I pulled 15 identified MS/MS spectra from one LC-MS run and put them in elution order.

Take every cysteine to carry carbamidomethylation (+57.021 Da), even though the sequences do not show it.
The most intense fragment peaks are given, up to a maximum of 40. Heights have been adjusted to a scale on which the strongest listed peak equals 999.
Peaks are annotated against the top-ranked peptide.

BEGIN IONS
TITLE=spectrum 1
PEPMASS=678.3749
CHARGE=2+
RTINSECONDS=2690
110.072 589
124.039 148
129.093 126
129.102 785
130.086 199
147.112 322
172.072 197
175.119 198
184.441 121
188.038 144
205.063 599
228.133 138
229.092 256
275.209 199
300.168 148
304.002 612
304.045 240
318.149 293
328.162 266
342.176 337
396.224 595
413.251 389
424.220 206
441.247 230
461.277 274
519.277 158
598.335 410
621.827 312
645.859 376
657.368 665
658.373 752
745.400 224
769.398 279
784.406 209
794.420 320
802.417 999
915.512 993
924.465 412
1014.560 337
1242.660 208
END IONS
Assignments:
y1 +K	147.112
y2 +K	275.209
y4 +GE	461.277
y5 +H	598.335
y6 +F	745.400
y7 +G	802.417
y8 +L	915.512
y9 +V	1014.560
y12 +GGN	1242.660
y12^2+	621.827
b3 +LGG	228.133
b4 +N	342.176
b5 +V	441.247
y1-H2O	129.102
y1-NH3	130.086
y7-H2O	784.406
b5-NH3	424.220
a5	413.251
internal-GN	172.072
internal-GGN	229.092
internal-GGNV	328.162
imm. H	110.072
Assignment: LGGNVLGFHGEKK (confidence 0.99)
Mods: none
Formula: C61H98N18O17
Explained intensity: 57%
Bond coverage: 10 of 12
Source protein: ATP-dependent Clp protease ATP-binding subunit ClpX (clpX, A0AAI8ML48)
Residues: 272-284

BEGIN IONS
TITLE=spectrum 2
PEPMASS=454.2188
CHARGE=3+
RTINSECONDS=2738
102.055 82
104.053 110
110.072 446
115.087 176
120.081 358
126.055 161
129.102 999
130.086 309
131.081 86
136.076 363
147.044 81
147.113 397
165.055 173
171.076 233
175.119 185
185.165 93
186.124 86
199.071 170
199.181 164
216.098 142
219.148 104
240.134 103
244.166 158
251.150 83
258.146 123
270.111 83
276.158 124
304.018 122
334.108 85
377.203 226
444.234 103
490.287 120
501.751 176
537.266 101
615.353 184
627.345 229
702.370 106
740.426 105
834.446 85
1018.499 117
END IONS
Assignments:
y1 +K	147.113
y2 +E	276.158
y3 +T	377.203
y4 +I	490.287
y5 +H	627.345
y6 +I	740.426
y7^2+ +M[Oxidation]	444.234
y8^2+ +D	501.751
y9^2+ +A	537.266
y1-H2O	129.102
y1-NH3	130.086
y2-H2O	258.146
b2-H2O	199.071
b3-H2O	270.111
a1	102.055
internal-ADM[Oxidation]	334.108
imm. M	104.053
imm. H	110.072
Assignment: ESAADM[Oxidation]IHITEK (confidence 0.99)
Mods: oxidation on M6
Formula: C56H93N15O22S
Explained intensity: 54%
Bond coverage: 9 of 11
Source protein: Methyl-accepting chemotaxis protein signaling domain protein (HCBAA847_1831, A0AAI8MP18)
Residues: 438-449

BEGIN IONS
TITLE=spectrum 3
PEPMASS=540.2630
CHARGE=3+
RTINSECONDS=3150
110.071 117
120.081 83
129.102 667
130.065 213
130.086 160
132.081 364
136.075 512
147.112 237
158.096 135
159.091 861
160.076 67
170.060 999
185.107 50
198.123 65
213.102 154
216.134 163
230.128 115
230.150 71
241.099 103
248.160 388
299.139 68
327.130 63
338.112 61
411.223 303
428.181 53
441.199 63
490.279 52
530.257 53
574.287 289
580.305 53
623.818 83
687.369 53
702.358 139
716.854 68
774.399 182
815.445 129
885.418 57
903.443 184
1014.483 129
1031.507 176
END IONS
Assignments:
y1 +K	147.112
y2 +T	248.160
y3 +Y	411.223
y4 +Y	574.287
y5 +I	687.369
y6 +S	774.399
y7 +E	903.443
y8 +Q	1031.507
y9^2+ +K	580.305
y10^2+ +S	623.818
y12^2+ +AD	716.854
y1-H2O	129.102
y1-NH3	130.086
y2-H2O	230.150
y8-NH3	1014.483
a2	230.128
internal-SK-H2O	198.123
internal-SK	216.134
internal-YYT	428.181
imm. Y	136.075
imm. W	159.091
Assignment: WADSKQESIYYTK (confidence 0.99)
Mods: none
Formula: C74H107N17O24
Explained intensity: 62%
Bond coverage: 11 of 12
Source protein: Tol-Pal system beta propeller repeat protein TolB (tolB, A0AAI8MJC0)
Residues: 192-204

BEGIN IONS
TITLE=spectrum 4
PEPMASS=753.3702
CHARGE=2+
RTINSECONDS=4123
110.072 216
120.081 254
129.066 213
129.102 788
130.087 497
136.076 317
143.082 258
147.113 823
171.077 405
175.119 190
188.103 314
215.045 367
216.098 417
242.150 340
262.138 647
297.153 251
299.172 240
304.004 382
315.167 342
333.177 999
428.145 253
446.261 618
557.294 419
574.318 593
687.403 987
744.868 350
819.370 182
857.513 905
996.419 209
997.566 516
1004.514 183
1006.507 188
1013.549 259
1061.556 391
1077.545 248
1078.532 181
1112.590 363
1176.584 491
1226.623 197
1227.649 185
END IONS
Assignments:
y1 +K	147.113
y2 +D	262.138
y3 +A	333.177
y4 +I	446.261
y5 +Q	574.318
y6 +I	687.403
y8 +GI	857.513
y10 +GM[Oxidation]	1061.556
y11 +D	1176.584
b2 +NT	216.098
y1-H2O	129.102
y1-NH3	130.087
y3-H2O	315.167
y5-NH3	557.294
y10-CH4SO	997.566
y11-CH4SO	1112.590
b4-NH3	428.145
a2	188.103
internal-IQ	242.150
Assignment: NTNDGM[Oxidation]GIIQIADK (confidence 0.99)
Mods: oxidation on M6
Formula: C61H104N18O24S
Explained intensity: 67%
Bond coverage: 10 of 13
Source protein: Flagellin (flaA_1, A0AAI8MLL7)
Residues: 67-80

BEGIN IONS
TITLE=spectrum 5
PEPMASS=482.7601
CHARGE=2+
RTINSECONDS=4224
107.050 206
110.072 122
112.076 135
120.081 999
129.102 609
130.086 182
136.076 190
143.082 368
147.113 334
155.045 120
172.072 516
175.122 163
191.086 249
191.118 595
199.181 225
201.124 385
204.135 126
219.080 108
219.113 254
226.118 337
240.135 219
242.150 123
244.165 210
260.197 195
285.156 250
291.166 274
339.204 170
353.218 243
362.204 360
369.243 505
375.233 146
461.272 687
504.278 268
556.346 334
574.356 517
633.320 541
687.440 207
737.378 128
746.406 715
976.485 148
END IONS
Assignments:
y1 +R	175.122
y3 +SL	375.233
y4 +E	504.278
y5 +E	633.320
y6 +L	746.406
b2 +AF	219.113
a2	191.118
imm. F	120.081
Assignment: AFLEESLR (confidence 0.99)
Mods: none
Formula: C43H69N11O14
Explained intensity: 30%
Bond coverage: 5 of 7
Source protein: tRNA (guanine-N(7)-)-methyltransferase (trmB, A0AAI8MP64)
Residues: 234-241

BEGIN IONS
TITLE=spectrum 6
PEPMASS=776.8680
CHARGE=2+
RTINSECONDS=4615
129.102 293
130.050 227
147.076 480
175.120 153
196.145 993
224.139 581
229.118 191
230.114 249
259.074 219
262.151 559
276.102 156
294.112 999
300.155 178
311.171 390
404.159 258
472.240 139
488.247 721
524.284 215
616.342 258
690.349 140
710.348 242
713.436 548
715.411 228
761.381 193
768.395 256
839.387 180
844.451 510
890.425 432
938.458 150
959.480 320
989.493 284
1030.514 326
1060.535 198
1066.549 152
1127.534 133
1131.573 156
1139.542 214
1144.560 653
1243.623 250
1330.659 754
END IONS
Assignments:
y1 +Q	147.076
y2 +M[Oxidation]	294.112
b4	472.240
b6 +FA	690.349
b7 +A	761.381
b8 +E	890.425
b9 +V	989.493
b10 +A	1060.535
b11 +A	1131.573
y1-NH3	130.050
y2-CH4SO	230.114
y2-H2O	276.102
y3-H2O	404.159
internal-AEV	300.155
Assignment: KVEDFAAEVAAQM[Oxidation]Q (confidence 0.99)
Mods: oxidation on M13
Formula: C66H105N17O24S
Explained intensity: 30%
Bond coverage: 9 of 13
Source protein: Elongation factor Ts (tsf, A0AAI8QG51)
Residues: 342-355

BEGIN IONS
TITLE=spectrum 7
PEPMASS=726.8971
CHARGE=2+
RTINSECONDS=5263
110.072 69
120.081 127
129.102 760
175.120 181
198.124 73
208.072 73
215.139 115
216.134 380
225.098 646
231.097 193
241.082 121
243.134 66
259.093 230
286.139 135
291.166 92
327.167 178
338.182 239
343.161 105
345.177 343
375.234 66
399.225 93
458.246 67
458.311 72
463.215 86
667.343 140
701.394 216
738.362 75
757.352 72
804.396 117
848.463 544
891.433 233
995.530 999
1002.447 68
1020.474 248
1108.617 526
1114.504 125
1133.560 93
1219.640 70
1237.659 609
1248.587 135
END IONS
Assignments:
y1 +R	175.120
y4 +VLA	458.311
y6 +NE	701.394
y7 +F	848.463
y8 +F	995.530
y9 +I	1108.617
y10 +E	1237.659
b2 +SK	216.134
b3 +E	345.177
y10-H2O	1219.640
b2-H2O	198.124
b3-H2O	327.167
internal-EI-CO	215.139
internal-EI	243.134
internal-NEV	343.161
imm. F	120.081
Assignment: SKEIFFNEVLAR (confidence 0.99)
Mods: none
Formula: C67H105N17O19
Explained intensity: 52%
Bond coverage: 7 of 11
Source protein: site-specific DNA-methyltransferase (adenine-specific) (HCBAA847_2191, A0AAI8MQA0)
Residues: 121-132
Likely co-fragmented peptide: EEITTEGGLDIESHYESIR/3 at m/z 726.68, with b2 259.093, y3 375.234, y5 667.343, y6 804.396, y7 891.433, y8 1020.474, y9 1133.560, y10 1248.587

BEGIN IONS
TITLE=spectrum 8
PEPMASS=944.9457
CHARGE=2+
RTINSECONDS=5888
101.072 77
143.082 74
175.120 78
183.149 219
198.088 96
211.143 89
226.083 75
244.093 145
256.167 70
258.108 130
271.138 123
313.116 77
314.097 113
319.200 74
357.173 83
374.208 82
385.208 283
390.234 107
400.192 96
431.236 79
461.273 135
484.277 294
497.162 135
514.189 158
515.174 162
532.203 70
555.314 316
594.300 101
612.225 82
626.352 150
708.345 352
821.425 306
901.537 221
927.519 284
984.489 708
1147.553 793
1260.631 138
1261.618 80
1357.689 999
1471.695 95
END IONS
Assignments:
y1 +R	175.120
y4 +ANA	431.236
y5 +Y	594.300
y6 +N	708.345
y7 +I	821.425
y8 +Y	984.489
y9 +Y	1147.553
y10 +I	1260.631
y11 +P	1357.689
b2 +QD	244.093
b5 +SSN	532.203
b2-H2O	226.083
b3-H2O	313.116
b3-NH3	314.097
b5-H2O	514.189
b5-NH3	515.174
b6-NH3	612.225
a1	101.072
internal-PI-CO	183.149
internal-PI	211.143
internal-PIY	374.208
Assignment: QDSSNPIYYINYANAR (confidence 0.99)
Mods: none
Formula: C83H121N23O28
Explained intensity: 63%
Bond coverage: 10 of 15
Source protein: Arginine--tRNA ligase (argS, A0ABN0B8T1)
Residues: 406-421

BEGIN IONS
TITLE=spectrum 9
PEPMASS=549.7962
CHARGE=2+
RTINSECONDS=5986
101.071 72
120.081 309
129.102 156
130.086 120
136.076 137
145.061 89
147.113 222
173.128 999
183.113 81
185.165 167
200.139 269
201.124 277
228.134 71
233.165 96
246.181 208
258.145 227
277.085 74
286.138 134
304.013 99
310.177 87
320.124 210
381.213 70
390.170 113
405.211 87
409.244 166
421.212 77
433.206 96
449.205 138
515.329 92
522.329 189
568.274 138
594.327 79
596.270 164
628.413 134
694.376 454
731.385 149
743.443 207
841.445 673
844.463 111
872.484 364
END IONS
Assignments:
y1 +K	147.113
y2 +V	246.181
y3 +Y	409.244
y4 +L	522.329
y6 +GD	694.376
y7 +F	841.445
b2 +SG	145.061
b3 +I	258.145
b4 +F	405.211
y1-H2O	129.102
y1-NH3	130.086
y5-H2O^2+	310.177
internal-GDL	286.138
internal-FGD	320.124
internal-IFGD	433.206
internal-GDLY	449.205
imm. F	120.081
imm. Y	136.076
Assignment: SGIFGDLYVK (confidence 0.99)
Mods: none
Formula: C52H79N11O15
Explained intensity: 49%
Bond coverage: 7 of 9
Source protein: Co-chaperone-curved DNA binding protein (cbpA, A0AAI8MLQ7)
Residues: 265-274
Likely co-fragmented peptide: NLEDILQVR/2 at m/z 550.31, with b2 228.134, y4 515.329, y5 628.413, y6 743.443, y7 872.484

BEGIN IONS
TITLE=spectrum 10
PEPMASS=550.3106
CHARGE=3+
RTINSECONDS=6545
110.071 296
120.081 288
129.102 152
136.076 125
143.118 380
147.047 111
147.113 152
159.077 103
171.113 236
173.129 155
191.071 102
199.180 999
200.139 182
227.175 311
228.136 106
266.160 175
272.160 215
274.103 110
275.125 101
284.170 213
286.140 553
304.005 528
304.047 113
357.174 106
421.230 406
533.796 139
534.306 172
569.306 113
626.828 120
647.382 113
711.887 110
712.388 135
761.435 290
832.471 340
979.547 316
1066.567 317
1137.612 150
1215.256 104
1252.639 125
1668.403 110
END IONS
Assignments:
y1 +K	147.113
y2 +H	284.170
y3 +H	421.230
y4 +L	534.306
y6 +NI	761.435
y7 +A	832.471
y8 +F	979.547
y9 +S	1066.567
y9^2+	533.796
y10 +A	1137.612
y10^2+	569.306
y11 +D	1252.639
y11^2+	626.828
y13^2+ +GL	711.887
b2 +IL	227.175
y1-H2O	129.102
y2-H2O	266.160
a2	199.180
internal-LG-CO	143.118
internal-AS	159.077
internal-LG	171.113
internal-NI-CO	200.139
internal-NI	228.136
internal-DAS	274.103
internal-HH	275.125
internal-GLD	286.140
internal-GLDA	357.174
imm. H	110.071
imm. F	120.081
y13^2+ isotope	712.388
Assignment: ILGLDASFANILHHK (confidence 0.99)
Mods: none
Formula: C76H121N21O20
Explained intensity: 81%
Bond coverage: 11 of 14
Source protein: Phosphoserine phosphatase (serB, A0AAI8MPJ0)
Residues: 112-126

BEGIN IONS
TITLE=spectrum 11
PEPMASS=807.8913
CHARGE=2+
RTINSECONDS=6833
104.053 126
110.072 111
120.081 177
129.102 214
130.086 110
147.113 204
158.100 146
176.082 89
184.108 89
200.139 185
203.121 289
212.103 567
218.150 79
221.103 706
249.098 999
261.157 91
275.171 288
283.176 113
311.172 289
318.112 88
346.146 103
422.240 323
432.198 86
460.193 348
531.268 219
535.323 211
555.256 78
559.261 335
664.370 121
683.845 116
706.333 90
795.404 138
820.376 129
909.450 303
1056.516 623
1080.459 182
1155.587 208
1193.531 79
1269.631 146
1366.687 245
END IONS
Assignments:
y1 +K	147.113
y2 +A	218.150
y3 +G	275.171
y4 +F	422.240
y5 +L	535.323
y6 +E	664.370
y7 +M	795.404
y8 +N	909.450
y9 +F	1056.516
y10 +V	1155.587
y11 +N	1269.631
y12 +P	1366.687
y12^2+	683.845
b2 +[Gln->pyro-Glu]-QH	249.098
b4 +PN	460.193
b5 +V	559.261
b6 +F	706.333
b7 +N	820.376
b9 +ME	1080.459
b10 +L	1193.531
y1-H2O	129.102
y1-NH3	130.086
y2-H2O	200.139
a2	221.103
a4	432.198
a5	531.268
internal-PN-CO	184.108
internal-PN	212.103
internal-PNV	311.172
imm. M	104.053
imm. H	110.072
imm. F	120.081
Assignment: [Gln->pyro-Glu]-QHPNVFNMELFGAK (confidence 0.99)
Mods: cyclisation to pyroglutamate on the N-terminus
Formula: C74H107N19O20S
Explained intensity: 89%
Bond coverage: 12 of 13
Source protein: Tryptophan synthase beta chain (trpB, A0ABN0BAS4)
Residues: 153-166

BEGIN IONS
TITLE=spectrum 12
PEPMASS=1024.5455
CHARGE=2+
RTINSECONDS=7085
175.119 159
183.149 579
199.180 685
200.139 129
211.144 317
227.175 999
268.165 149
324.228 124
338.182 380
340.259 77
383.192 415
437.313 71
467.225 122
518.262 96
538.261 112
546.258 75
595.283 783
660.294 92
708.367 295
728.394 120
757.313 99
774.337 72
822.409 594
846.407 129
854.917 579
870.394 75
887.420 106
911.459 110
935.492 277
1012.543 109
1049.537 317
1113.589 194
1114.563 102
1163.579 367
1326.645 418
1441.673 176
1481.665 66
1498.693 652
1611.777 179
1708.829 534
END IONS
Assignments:
y1 +R	175.119
y2 +Y	338.182
y3 +E	467.225
y4 +A	538.261
y5 +G	595.283
y6 +I	708.367
y7 +N	822.409
y8 +L	935.492
y9 +N	1049.537
y10 +N	1163.579
y11 +Y	1326.645
y12 +D	1441.673
y13 +G	1498.693
y14 +L	1611.777
y15 +P	1708.829
y15^2+	854.917
y16^2+ +L	911.459
b2 +LL	227.175
b3 +L	340.259
b4 +P	437.313
b10	1113.589
y13-NH3	1481.665
y15-NH3^2+	846.407
a2	199.180
internal-LP-CO	183.149
internal-LP	211.144
internal-PLG	268.165
internal-LLP	324.228
internal-PLGD	383.192
internal-PLGDY	546.258
internal-PLGDYN	660.294
Assignment: LLLPLGDYNNLNIGAEYR (confidence 0.99)
Mods: none
Formula: C93H146N24O28
Explained intensity: 92%
Bond coverage: 16 of 17

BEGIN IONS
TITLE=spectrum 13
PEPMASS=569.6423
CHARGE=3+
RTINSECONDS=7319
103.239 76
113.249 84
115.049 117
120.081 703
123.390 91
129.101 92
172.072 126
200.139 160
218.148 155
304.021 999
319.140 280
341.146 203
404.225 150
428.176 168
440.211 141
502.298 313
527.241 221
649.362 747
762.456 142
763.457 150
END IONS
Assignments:
y2 +AK	218.148
y5 +GNI	502.298
y6 +F	649.362
y7 +I	762.456
b4	428.176
b5 +V	527.241
y1-H2O	129.101
y2-H2O	200.139
internal-GN	172.072
internal-FGN	319.140
internal-PQD	341.146
internal-PQDV	440.211
imm. F	120.081
Assignment: SPQDVISFAIFGNIAK (confidence 0.90)
Mods: none
Formula: C79H123N19O23
Explained intensity: 67%
Bond coverage: 6 of 15

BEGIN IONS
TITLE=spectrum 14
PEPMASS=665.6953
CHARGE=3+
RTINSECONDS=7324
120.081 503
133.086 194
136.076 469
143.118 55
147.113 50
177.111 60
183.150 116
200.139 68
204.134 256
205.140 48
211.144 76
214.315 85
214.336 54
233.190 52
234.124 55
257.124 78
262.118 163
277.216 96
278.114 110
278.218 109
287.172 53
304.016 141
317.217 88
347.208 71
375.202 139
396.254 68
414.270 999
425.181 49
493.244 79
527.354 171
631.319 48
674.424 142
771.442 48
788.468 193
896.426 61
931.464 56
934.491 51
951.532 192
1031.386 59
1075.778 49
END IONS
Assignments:
y1 +K	147.113
y2 +G	204.134
y3 +L	317.217
y4 +P	414.270
y5 +L	527.354
y6 +F	674.424
y7 +N	788.468
y8 +Y	951.532
b3 +GGF	262.118
b4 +I	375.202
b6 +QQ	631.319
b10	931.464
y7-NH3	771.442
a3	234.124
a4	347.208
internal-LP-CO	183.150
internal-LP	211.144
internal-QQ	257.124
internal-YN	278.114
internal-YNF	425.181
imm. F	120.081
imm. Y	136.076
Assignment: GGFIQQVGSGIYNFLPLGK (confidence 0.99)
Mods: none
Formula: C94H143N23O25
Explained intensity: 75%
Bond coverage: 12 of 18
Source protein: Proline--tRNA ligase (proS, A0AAI8MNU5)
Residues: 29-47

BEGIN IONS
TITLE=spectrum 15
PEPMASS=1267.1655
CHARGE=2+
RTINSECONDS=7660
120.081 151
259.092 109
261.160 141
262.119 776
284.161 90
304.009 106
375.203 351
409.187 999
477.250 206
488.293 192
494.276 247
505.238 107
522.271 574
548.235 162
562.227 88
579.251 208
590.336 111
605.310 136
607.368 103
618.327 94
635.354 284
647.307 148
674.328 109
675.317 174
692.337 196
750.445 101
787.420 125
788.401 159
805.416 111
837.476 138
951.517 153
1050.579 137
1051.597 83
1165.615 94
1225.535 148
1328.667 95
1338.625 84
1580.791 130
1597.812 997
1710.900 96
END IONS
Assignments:
y6	750.445
y7 +S	837.476
y8 +N	951.517
y9 +V	1050.579
y10 +D	1165.615
y11 +Y	1328.667
y14 +PTA	1597.812
y15 +I	1710.900
b2 +FN	262.119
b3 +F	409.187
b4 +I	522.271
b5 +I	635.354
y14-NH3	1580.791
b4-NH3	505.238
b5-NH3	618.327
b7-H2O	805.416
a4	494.276
internal-FI	261.160
internal-NFI	375.203
internal-PTAYD	548.235
internal-PTAYDV	647.307
imm. F	120.081
Assignment: FNFIISTIPTAYDVNSYVDLLK (confidence 0.99)
Mods: none
Formula: C120H181N25O35
Explained intensity: 71%
Bond coverage: 12 of 21
Source protein: GroES-like protein (HCBAA847_0027, A0AAI8QFU9)
Residues: 250-271

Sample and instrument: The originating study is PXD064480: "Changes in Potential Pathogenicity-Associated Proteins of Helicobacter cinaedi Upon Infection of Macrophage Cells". The sample analysed here came from Helicobacter cinaedi CCUG 18818 = ATCC BAA-847. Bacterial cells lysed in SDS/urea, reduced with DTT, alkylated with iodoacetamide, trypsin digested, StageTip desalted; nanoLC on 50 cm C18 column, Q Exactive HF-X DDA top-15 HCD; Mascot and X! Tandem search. Sample conditions: strain: ATCC BAA-847. Peptides were generated by digestion with trypsin.